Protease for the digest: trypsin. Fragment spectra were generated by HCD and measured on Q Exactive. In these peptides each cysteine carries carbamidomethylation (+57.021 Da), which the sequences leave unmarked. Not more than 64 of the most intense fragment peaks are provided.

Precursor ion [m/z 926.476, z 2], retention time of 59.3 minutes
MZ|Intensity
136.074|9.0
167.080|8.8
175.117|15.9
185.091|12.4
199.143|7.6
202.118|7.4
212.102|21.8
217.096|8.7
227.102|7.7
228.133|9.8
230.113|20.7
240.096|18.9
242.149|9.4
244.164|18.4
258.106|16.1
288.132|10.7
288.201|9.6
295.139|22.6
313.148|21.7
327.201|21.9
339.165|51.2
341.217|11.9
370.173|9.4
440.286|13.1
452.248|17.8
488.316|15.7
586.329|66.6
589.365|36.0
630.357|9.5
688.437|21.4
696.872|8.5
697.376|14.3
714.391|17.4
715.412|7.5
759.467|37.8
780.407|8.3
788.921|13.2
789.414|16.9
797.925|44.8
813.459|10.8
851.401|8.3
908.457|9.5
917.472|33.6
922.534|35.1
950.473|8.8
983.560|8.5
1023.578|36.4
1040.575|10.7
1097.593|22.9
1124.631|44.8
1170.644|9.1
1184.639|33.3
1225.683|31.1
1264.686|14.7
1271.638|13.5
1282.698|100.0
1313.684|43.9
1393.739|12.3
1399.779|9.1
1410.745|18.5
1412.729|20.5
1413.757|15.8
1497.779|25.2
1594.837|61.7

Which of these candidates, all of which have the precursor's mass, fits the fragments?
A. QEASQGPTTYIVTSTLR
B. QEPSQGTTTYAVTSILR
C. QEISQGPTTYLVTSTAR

Candidate B. The number of matched b and y ions is 5 for A, 16 for B and 4 for C.

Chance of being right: 99%
Annotated peaks:
136.074 → imm Y
167.080 → internal-PS-H2O
175.117 → y1
185.091 → internal-PS
227.102 → internal-EP
230.113 → a2
240.096 → b2-H2O
258.106 → b2
288.201 → y2
295.139 → internal-PSQ-H2O
313.148 → internal-PSQ
370.173 → internal-PSQG
488.316 → y4
589.365 → y5
688.437 → y6
696.872 → y13-H2O++
697.376 → y13-NH3++
759.467 → y7
788.921 → y15-H2O++
789.414 → y15-NH3++
797.925 → y15++
917.472 → precursor-H2O++
922.534 → y8
1023.578 → y9
1124.631 → y10
1225.683 → y11
1264.686 → y12-H2O
1282.698 → y12
1393.739 → y13-NH3
1410.745 → y13
1497.779 → y14
1594.837 → y15